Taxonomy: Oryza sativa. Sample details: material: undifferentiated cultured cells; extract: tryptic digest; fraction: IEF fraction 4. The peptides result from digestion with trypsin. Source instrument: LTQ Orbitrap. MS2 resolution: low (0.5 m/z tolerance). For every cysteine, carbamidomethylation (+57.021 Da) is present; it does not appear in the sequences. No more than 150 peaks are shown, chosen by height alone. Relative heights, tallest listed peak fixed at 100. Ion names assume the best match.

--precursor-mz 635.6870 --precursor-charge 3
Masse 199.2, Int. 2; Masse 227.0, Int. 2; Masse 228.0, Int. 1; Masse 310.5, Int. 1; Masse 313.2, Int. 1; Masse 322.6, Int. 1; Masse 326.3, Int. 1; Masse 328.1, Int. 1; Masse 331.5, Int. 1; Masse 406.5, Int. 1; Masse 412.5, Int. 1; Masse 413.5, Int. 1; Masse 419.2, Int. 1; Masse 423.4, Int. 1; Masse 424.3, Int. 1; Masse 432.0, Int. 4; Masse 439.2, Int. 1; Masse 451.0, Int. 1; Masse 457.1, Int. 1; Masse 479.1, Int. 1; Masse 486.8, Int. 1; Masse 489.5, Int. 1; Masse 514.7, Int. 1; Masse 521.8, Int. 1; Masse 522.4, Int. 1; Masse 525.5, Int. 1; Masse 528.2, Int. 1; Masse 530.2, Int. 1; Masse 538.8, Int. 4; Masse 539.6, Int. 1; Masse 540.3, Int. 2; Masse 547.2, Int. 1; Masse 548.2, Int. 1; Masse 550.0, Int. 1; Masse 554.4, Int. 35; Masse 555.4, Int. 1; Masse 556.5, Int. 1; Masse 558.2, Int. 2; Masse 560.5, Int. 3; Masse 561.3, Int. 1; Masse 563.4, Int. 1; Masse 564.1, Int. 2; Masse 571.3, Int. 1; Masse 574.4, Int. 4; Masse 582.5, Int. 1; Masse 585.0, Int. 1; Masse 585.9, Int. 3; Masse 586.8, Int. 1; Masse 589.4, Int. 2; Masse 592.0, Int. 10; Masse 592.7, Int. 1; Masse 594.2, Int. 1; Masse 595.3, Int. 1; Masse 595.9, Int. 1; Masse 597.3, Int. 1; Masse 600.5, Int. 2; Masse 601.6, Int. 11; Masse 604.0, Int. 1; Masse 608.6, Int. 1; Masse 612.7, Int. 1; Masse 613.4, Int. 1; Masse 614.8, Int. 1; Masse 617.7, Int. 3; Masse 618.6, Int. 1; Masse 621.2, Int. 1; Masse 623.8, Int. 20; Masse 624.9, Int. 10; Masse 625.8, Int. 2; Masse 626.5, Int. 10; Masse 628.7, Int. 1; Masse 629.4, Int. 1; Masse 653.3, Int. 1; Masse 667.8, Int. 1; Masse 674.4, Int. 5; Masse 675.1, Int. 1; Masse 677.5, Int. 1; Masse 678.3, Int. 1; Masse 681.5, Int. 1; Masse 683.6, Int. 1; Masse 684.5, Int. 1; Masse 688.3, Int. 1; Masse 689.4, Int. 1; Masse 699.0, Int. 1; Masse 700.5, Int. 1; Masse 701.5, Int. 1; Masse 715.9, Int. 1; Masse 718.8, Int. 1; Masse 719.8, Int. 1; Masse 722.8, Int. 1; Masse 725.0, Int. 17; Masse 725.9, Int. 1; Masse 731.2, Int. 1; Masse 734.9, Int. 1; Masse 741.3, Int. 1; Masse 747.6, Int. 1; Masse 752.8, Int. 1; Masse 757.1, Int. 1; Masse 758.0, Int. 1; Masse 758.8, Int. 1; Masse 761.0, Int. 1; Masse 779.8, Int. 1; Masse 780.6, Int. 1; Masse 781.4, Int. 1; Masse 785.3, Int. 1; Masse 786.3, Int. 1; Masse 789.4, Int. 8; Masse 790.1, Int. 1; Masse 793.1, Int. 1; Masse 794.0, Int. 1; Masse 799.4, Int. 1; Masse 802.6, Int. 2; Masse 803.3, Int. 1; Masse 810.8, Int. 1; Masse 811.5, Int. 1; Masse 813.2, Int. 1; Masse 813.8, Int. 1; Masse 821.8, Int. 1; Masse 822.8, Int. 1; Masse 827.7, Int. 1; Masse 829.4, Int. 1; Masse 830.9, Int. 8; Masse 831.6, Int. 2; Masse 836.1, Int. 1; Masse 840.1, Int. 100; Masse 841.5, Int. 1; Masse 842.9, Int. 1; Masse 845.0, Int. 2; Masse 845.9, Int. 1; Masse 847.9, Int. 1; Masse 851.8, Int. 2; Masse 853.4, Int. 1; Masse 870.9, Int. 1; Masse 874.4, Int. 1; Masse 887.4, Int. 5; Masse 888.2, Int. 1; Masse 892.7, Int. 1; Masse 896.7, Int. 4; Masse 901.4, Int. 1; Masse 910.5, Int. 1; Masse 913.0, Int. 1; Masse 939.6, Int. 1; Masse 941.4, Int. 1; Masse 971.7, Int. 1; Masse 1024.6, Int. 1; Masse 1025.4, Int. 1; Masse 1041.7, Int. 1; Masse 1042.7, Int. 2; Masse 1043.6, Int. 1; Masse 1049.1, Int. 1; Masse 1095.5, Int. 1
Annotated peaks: y7(2+) (432.0), y9(2+) (538.8), y10(2+) (574.4), y12(2+) (674.4), y13(2+) (725.0), y14(2+) (789.4), y15(2+) (840.1), y15(3+) (560.5), y16(2+) (896.7), b2 (227.0), y15-H2O(2+) (830.9), y15-H2O(3+) (554.4), y16-H2O(2+) (887.4), y16-H2O(3+) (592.0), b5-H2O (540.3)
Peptide: ILTETVTAVDLSSRPFR
Match confidence: near certain, 99%
Chemical formula: C84H141N23O27; Mass error: +1.3 ppm; Matched intensity: 58%; Bonds covered: 8 of 16; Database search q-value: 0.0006; Order not shown by the fragments: V6-T7, V9-D10, L11-R17